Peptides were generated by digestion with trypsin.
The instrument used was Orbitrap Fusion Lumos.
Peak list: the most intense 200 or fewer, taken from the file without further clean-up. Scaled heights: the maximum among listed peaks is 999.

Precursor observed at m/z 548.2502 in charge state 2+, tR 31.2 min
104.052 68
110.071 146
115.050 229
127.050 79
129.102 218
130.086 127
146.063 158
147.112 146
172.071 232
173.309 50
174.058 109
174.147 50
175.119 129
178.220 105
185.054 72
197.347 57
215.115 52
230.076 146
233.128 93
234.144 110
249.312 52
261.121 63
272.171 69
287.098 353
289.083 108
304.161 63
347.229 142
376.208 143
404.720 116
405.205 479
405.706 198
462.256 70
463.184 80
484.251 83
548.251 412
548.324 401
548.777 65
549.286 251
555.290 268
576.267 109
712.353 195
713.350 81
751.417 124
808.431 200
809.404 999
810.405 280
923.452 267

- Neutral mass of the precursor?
  1094.486 Da, calculated as (m/z − 1.00728) × 2.

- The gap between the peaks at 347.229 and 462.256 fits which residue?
  The two peaks differ by 115.027; this matches aspartate (D), residue mass 115.027.

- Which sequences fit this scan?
  GGGDPYSDLSK [very strong]

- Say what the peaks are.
  b2 115.050, y1-H2O 129.102, y1-NH3 130.086, y1 147.112, b3 172.071, int(GGD) 230.076, int(PY-CO) 233.128, y2 234.144, int(PY) 261.121, b4 287.098, y3 347.229, y7++ 405.205, y7++ M+1 405.706, y4 462.256, int(DPYS) 463.184, parent++ 548.251, int(PYSDL) 576.267, y6 712.353, y7 809.404, y7 M+1 810.405

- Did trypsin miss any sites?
  Zero missed sites.